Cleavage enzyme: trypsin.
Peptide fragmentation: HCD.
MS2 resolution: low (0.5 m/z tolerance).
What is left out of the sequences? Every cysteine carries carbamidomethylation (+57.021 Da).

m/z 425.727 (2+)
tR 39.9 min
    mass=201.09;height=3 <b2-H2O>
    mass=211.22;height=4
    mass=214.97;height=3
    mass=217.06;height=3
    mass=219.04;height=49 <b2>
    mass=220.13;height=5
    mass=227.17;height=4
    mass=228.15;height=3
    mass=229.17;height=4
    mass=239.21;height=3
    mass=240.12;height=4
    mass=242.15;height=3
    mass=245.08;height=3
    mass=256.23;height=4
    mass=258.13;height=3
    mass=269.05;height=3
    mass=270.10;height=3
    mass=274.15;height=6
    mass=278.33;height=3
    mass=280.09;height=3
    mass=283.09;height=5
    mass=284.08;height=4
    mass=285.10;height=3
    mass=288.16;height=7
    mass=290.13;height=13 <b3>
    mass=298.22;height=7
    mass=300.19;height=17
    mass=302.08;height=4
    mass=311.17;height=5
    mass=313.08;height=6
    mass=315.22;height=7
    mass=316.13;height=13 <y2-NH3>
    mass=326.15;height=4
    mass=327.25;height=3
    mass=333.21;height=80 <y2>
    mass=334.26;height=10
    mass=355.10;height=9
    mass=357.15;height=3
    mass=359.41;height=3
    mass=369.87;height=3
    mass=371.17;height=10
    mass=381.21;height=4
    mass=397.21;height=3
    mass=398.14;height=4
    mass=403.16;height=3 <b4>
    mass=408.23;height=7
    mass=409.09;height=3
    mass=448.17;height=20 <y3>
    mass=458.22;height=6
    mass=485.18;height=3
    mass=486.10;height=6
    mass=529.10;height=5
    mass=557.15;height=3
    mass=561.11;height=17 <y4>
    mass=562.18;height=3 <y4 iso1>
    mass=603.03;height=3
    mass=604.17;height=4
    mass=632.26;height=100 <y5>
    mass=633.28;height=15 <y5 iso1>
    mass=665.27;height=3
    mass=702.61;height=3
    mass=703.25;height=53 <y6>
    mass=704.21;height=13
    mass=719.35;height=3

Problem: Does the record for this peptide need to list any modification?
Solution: None.

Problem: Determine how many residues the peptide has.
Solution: 7 amino acid residues.

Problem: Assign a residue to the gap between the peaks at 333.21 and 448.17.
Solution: The two peaks differ by 114.96; this matches aspartate (D), residue mass 115.03.

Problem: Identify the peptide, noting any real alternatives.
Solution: FAALDWK, probability 99%

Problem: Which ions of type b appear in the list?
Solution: b2, b3 and b4.